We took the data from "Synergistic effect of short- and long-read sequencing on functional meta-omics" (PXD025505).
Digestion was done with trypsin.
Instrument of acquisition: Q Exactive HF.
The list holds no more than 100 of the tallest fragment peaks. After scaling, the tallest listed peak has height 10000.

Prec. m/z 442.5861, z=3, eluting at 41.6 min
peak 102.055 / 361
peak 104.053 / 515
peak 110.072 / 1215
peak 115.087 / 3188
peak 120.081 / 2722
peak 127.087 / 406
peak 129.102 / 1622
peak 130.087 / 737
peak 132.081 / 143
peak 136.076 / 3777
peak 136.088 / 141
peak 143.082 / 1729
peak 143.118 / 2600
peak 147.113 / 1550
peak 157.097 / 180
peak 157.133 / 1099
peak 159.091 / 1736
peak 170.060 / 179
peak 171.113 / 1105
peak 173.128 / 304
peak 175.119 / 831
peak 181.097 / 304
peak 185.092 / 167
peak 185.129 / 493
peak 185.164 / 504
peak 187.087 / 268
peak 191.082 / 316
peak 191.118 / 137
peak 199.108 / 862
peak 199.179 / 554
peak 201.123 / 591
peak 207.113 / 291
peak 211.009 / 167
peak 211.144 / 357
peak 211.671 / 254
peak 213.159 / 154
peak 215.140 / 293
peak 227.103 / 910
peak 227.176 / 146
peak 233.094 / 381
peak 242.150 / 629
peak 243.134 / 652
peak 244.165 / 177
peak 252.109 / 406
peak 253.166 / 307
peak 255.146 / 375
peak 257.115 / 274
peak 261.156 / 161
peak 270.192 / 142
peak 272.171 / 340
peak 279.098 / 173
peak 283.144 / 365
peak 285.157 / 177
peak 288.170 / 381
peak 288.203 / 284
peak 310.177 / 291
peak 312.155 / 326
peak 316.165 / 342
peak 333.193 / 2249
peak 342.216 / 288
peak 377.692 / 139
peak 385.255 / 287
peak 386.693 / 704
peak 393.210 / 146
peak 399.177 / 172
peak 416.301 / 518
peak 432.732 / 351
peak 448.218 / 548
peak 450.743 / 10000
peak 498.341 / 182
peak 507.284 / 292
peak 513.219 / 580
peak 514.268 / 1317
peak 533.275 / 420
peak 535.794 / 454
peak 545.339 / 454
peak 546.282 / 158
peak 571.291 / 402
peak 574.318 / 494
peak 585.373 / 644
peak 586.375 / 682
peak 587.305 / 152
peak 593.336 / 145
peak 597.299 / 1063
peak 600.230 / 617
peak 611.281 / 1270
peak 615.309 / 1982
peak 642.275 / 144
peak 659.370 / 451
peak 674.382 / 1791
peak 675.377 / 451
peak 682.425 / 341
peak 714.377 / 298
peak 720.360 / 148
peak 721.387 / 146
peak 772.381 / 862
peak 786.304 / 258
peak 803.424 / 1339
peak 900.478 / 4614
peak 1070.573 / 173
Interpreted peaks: y1 (147.11), y3 (416.30), y4 (545.34), y5 (674.38), y6 (803.42), y7 (900.48), y7 2+ (450.74), y8 2+ (507.28), y9 (1070.57), y9 2+ (535.79), b2 (143.08), y1-H2O (129.10), y1-NH3 (130.09), y6-H2O 2+ (393.21), a2 (115.09), int(AIG) (242.15), imm. E (102.06)
Peptide: AAIGIPEEELRK - 99%
Modifications: none
Elemental formula: C58H100N16O19
Calculated mass: 1324.7351 Da
Error: +1.1 ppm
Bond coverage: 9 of 11
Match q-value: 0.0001
Residues the ladder does not order: L10-R11
Probable co-eluting peptide: HNFNAGPSILPR, 3+, precursor 441.57. Ions: y1 (175.12), b2 (252.11), y2 (272.17), y3 (385.26), b3 (399.18), y4 (498.34), b4 (513.22), y5 (585.37), y6 (682.43)